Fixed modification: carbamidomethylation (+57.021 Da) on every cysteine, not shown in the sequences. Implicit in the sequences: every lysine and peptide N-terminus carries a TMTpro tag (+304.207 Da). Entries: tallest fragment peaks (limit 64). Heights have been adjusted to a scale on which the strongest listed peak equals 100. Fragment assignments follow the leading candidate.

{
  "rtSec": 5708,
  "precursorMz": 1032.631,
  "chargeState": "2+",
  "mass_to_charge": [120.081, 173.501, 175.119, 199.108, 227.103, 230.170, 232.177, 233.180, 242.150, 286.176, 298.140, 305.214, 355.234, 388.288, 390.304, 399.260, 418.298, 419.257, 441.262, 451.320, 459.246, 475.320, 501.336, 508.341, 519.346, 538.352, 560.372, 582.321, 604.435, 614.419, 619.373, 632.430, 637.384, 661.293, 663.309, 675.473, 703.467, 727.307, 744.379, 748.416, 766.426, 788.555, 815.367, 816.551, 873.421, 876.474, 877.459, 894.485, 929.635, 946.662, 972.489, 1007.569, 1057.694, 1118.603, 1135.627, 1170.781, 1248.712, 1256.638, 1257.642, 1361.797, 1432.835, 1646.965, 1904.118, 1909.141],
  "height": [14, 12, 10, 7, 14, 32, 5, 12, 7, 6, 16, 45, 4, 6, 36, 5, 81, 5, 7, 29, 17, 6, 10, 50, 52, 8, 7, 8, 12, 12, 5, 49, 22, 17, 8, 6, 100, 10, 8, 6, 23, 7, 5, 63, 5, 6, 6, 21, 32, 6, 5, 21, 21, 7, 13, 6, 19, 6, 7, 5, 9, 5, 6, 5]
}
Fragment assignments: 451.320 y1 +K, 508.341 y2 +G, 637.384 y3 +E, 766.426 y4 +E, 894.485 y5 +Q, 1007.569 y6 +L, 1135.627 y7 +Q, 1248.712 y8 +L, 1361.797 y9 +I, 1432.835 y10 +A, 1646.965 y12 +TI, 418.298 b1 +I, 519.346 b2 +T, 632.430 b3 +I, 703.467 b4 +A, 816.551 b5 +I, 929.635 b6 +L, 1057.694 b7 +Q, 1170.781 b8 +L, 619.373 y3-H2O, 748.416 y4-H2O, 876.474 y5-H2O, 877.459 y5-NH3, 1118.603 y7-NH3, 501.336 b2-H2O, 614.419 b3-H2O, 390.304 a1, 604.435 a3, 675.473 a4, 788.555 a5, 242.150 internal LQ, 286.176 internal TIA, 355.234 internal ILQ, 399.260 internal TIAI, 305.214 cleaved tag
Suggested sequence: ITIAILQLQEEGK
Match confidence: firm
Molecular formula: C81[13C]14H164N18[15N]4O27; Calculated mass: 2063.2487 Da; Matched intensity: 74%; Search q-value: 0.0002; Observed mass: 2063.247 Da; Stretches of unproven order: none

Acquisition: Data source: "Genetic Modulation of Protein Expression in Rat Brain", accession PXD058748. Source organism: Rattus norvegicus. Sample details: material: whole brain. Proteins were cut into peptides with trypsin. Tandem mass spectra were obtained on Orbitrap Fusion by means of HCD fragmentation.